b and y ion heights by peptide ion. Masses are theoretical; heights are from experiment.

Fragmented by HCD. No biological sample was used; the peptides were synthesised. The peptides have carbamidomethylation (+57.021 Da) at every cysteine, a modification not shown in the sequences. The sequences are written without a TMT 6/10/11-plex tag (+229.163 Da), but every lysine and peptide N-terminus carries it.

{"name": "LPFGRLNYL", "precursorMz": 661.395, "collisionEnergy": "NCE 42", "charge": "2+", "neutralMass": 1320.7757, "mz_values": [132.102, 295.165, 343.254, 400.753, 409.208, 440.307, 514.316, 587.375, 595.848, 644.397, 678.393, 735.415, 882.483, 979.536], "intensity_values": [2, 10, 100, 13, 1, 5, 5, 14, 1, 8, 2, 5, 7, 57], "annotation": ["y1+", "y2+", "b1+", "b5++", "y3+", "b2+", "b7++", "b3+", "b8++", "b4+", "y5+", "y6+", "y7+", "y8+"]}

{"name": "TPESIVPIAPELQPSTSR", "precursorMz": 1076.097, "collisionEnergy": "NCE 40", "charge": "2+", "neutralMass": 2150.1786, "mz_values": [175.119, 262.151, 331.218, 363.199, 450.231, 547.283, 557.313, 644.345, 675.342, 757.429, 788.426, 856.498, 917.469, 953.551, 1014.521, 1066.635, 1085.559, 1137.672, 1198.643, 1295.695, 1394.764, 1507.848, 1594.880, 1723.922, 1820.975], "intensity_values": [17, 6, 73, 4, 6, 27, 27, 69, 7, 51, 29, 39, 2, 3, 27, 7, 19, 4, 7, 100, 21, 7, 11, 2, 26], "annotation": ["y1+", "y2+", "b1+", "y3+", "y4+", "y5+", "b3+", "b4+", "y6+", "b5+", "y7+", "b6+", "y8+", "b7+", "y9+", "b8+", "y10+", "b9+", "y11+", "y12+", "y13+", "y14+", "y15+", "y16+", "y17+"]}

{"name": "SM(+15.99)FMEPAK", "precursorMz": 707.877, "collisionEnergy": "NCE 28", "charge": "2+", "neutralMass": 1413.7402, "mz_values": [317.202, 376.276, 447.313, 464.238, 544.366, 611.306, 673.408, 742.347, 804.449, 871.389, 951.517, 1039.479, 1098.552], "intensity_values": [22, 28, 3, 11, 100, 9, 20, 9, 13, 27, 9, 3, 2], "annotation": ["b1+", "y1+", "y2+", "b2+", "y3+", "b3+", "y4+", "b4+", "y5+", "b5+", "y6+", "b7+", "y7+"]}

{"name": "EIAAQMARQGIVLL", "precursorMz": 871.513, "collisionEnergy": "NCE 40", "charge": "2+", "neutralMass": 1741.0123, "mz_values": [132.102, 245.186, 359.213, 472.297, 543.334, 550.808, 614.371, 614.837, 643.348, 699.890, 742.430, 749.424, 798.520, 805.966, 869.557, 873.470, 944.507, 1000.597, 1100.608, 1128.656, 1199.693, 1270.730, 1285.688, 1383.814, 1398.772], "intensity_values": [1, 7, 100, 36, 37, 11, 26, 3, 23, 16, 47, 8, 4, 2, 5, 15, 11, 3, 2, 5, 10, 18, 1, 12, 1], "annotation": ["y1+", "y2+", "b1+", "b2+", "b3+", "b8++", "b4+", "b9++", "b10++", "b11++", "b5+", "b12++", "y7+", "b13++", "y8+", "b6+", "b7+", "y9+", "b8+", "y10+", "y11+", "y12+", "b10+", "y13+", "b11+"]}

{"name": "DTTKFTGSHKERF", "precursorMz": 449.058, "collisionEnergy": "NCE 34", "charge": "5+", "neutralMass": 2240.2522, "mz_values": [166.086, 315.854, 322.187, 344.864, 345.197, 363.872, 397.554, 404.748, 446.245, 451.230, 452.779, 473.277, 516.793, 526.313, 545.304, 547.292, 565.663, 576.837, 595.828, 599.346, 605.348, 648.864, 669.362], "intensity_values": [2, 5, 4, 2, 12, 2, 2, 9, 12, 2, 100, 14, 11, 19, 51, 3, 8, 2, 36, 1, 4, 3, 11], "annotation": ["y1+", "y5+++", "y2+", "y6+++", "b1+", "y7+++", "y8+++", "y4++", "b2+", "y3+", "b4++", "y5++", "y6++", "b5++", "y7++", "b3+", "y10+++", "b6++", "y8++", "y11+++", "b7++", "b8++", "y9++"]}

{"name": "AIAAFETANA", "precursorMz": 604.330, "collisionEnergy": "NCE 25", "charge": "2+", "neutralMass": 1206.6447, "mz_values": [204.098, 275.135, 376.183, 414.291, 485.328, 556.366, 703.434, 832.477, 933.524, 1004.561], "intensity_values": [61, 7, 5, 5, 15, 59, 60, 100, 35, 45], "annotation": ["y2+", "y3+", "y4+", "b2+", "b3+", "b4+", "b5+", "b6+", "b7+", "b8+"]}

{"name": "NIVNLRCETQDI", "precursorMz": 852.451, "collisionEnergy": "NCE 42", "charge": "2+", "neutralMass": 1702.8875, "mz_values": [132.102, 247.129, 344.213, 375.187, 457.297, 470.301, 550.316, 556.366, 614.837, 665.361, 670.409, 729.390, 783.493, 786.904, 921.409, 939.594, 1148.536, 1247.605, 1360.689], "intensity_values": [6, 4, 100, 3, 62, 9, 2, 46, 7, 3, 57, 5, 18, 12, 6, 2, 6, 13, 2], "annotation": ["y1+", "y2+", "b1+", "y3+", "b2+", "b6++", "b7++", "b3+", "b8++", "b9++", "b4+", "b10++", "b5+", "b11++", "y7+", "b6+", "y9+", "y10+", "y11+"]}

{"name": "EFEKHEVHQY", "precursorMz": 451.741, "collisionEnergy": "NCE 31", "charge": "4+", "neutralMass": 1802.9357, "mz_values": [182.081, 310.140, 359.213, 377.218, 420.233, 447.199, 453.255, 496.794, 498.942, 506.281, 541.628, 565.324, 629.845, 635.324, 675.310, 679.379, 747.909, 812.369], "intensity_values": [17, 4, 15, 18, 39, 3, 17, 84, 26, 25, 7, 34, 100, 19, 5, 88, 9, 3], "annotation": ["y1+", "y2+", "b1+", "b5+++", "b6+++", "y3+", "b7+++", "b4++", "b8+++", "b2+", "b9+++", "b5++", "b6++", "b3+", "y5+", "b7++", "b8++", "y6+"]}

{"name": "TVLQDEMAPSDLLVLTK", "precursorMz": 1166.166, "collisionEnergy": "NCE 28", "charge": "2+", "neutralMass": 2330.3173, "mz_values": [331.218, 376.276, 430.286, 477.323, 543.370, 590.407, 671.429, 689.476, 786.456, 802.560, 1046.539, 1117.576, 1214.756, 1285.793, 1416.688, 1545.876, 1642.856, 1660.903, 1741.924, 1788.961, 1855.008], "intensity_values": [12, 26, 30, 38, 30, 48, 26, 21, 58, 10, 40, 100, 94, 22, 21, 23, 11, 8, 9, 5, 4], "annotation": ["b1+", "y1+", "b2+", "y2+", "b3+", "y3+", "b4+", "y4+", "b5+", "y5+", "b7+", "b8+", "y9+", "y10+", "b11+", "y12+", "b13+", "y13+", "b14+", "y14+", "b15+"]}

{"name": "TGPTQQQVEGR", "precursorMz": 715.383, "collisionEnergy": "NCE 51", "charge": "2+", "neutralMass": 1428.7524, "mz_values": [175.119, 232.140, 331.218, 361.183, 388.239, 460.251, 485.292, 586.340, 588.310, 714.398, 716.369, 842.457, 844.427, 945.475, 970.516, 1042.528, 1099.549], "intensity_values": [62, 89, 50, 14, 100, 9, 6, 40, 6, 32, 6, 11, 5, 3, 2, 3, 3], "annotation": ["y1+", "y2+", "b1+", "y3+", "b2+", "y4+", "b3+", "b4+", "y5+", "b5+", "y6+", "b6+", "y7+", "y8+", "b7+", "y9+", "y10+"]}

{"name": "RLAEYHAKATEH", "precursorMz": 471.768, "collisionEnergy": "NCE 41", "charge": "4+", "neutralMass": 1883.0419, "mz_values": [156.077, 193.639, 285.119, 333.857, 350.221, 357.536, 386.167, 431.753, 443.253, 476.622, 500.282, 511.783, 533.984, 535.801, 570.393, 576.998, 699.435, 862.498, 999.557], "intensity_values": [100, 3, 2, 8, 18, 3, 2, 13, 5, 18, 28, 2, 3, 9, 2, 4, 11, 7, 1], "annotation": ["y1+", "b1++", "y2+", "b6+++", "b4++", "b7+++", "y3+", "b5++", "y6++", "b8+++", "b6++", "y7++", "b10+++", "b7++", "b3+", "b11+++", "b4+", "b5+", "b6+"]}

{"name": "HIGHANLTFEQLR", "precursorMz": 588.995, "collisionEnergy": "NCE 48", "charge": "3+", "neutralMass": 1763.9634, "mz_values": [175.119, 184.118, 269.171, 288.203, 337.700, 367.229, 373.219, 416.262, 430.240, 480.313, 537.335, 545.304, 546.296, 674.394, 675.362, 692.373, 793.420, 906.504, 1020.547, 1091.584], "intensity_values": [34, 3, 3, 5, 29, 100, 8, 14, 11, 38, 67, 8, 1, 5, 3, 9, 10, 4, 4, 3], "annotation": ["y1+", "b1++", "b3++", "y2+", "b4++", "b1+", "b5++", "y3+", "b6++", "b2+", "b3+", "y4+", "y9++", "b4+", "b10++", "y5+", "y6+", "y7+", "y8+", "y9+"]}

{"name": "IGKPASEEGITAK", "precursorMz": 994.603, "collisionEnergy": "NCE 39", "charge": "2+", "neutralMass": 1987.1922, "mz_values": [343.254, 376.276, 400.276, 447.313, 548.361, 635.874, 661.445, 664.385, 718.466, 720.927, 757.534, 794.969, 823.480, 847.509, 925.624, 976.551, 1063.583, 1141.698, 1231.673, 1270.741, 1327.762, 1440.846], "intensity_values": [28, 55, 18, 36, 43, 7, 6, 17, 28, 7, 100, 9, 25, 18, 12, 12, 12, 10, 67, 15, 12, 15], "annotation": ["b1+", "y1+", "b2+", "y2+", "y3+", "b8++", "y4+", "b9++", "y5+", "b10++", "b3+", "y11++", "y12++", "y6+", "b5+", "y7+", "y8+", "b7+", "y10+", "b8+", "b9+", "b10+"]}

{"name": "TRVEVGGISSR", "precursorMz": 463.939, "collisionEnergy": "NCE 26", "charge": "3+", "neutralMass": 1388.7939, "mz_values": [175.119, 231.637, 244.163, 262.151, 288.659, 293.697, 338.193, 349.183, 358.219, 407.753, 436.264, 519.289, 521.316, 564.832, 576.310, 608.348, 675.378, 715.430, 804.421, 903.489, 928.541], "intensity_values": [65, 3, 35, 7, 5, 6, 5, 23, 100, 18, 11, 24, 49, 65, 96, 70, 54, 3, 8, 11, 3], "annotation": ["y1+", "y4++", "b2++", "y2+", "y6++", "b3++", "y7++", "y3+", "b4++", "b5++", "b6++", "y5+", "b8++", "b9++", "y6+", "b10++", "y7+", "b4+", "y8+", "y9+", "b7+"]}